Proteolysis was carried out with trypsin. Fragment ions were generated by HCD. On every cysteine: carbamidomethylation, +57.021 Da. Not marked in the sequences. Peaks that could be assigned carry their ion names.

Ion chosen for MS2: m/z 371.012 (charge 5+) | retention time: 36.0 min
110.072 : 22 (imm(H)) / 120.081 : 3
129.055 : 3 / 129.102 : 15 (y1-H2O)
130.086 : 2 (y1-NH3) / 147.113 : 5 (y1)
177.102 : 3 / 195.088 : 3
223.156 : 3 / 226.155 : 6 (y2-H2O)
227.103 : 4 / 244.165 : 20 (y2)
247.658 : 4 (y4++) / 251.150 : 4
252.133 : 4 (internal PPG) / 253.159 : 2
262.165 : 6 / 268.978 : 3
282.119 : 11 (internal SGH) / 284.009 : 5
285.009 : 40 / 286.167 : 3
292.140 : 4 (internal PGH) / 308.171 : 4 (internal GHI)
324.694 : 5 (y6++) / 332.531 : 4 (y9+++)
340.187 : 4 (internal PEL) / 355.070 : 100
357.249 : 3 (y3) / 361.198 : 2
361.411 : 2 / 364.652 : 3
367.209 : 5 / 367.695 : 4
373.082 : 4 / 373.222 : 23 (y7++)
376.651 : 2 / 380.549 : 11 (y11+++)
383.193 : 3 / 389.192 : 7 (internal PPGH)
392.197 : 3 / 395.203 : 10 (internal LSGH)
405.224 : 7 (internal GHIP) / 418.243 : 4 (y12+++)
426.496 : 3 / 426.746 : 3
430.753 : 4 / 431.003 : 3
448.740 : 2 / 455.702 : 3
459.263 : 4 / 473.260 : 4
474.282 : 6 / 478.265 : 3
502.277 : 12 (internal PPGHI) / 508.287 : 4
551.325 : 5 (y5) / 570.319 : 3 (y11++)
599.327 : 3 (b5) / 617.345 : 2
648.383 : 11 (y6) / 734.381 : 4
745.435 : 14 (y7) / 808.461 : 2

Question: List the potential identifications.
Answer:
1) MKPELLSGHIPPGHIPK - 99%

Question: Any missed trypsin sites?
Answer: No missed cleavages.

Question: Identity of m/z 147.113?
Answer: The annotation at m/z 147.113 is y1, which stands for the last residue (K), charge 1+.

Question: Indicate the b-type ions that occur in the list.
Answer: b5.

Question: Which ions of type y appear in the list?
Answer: y1, y2, y3, y4, y5, y6, y7, y9, y11 and y12.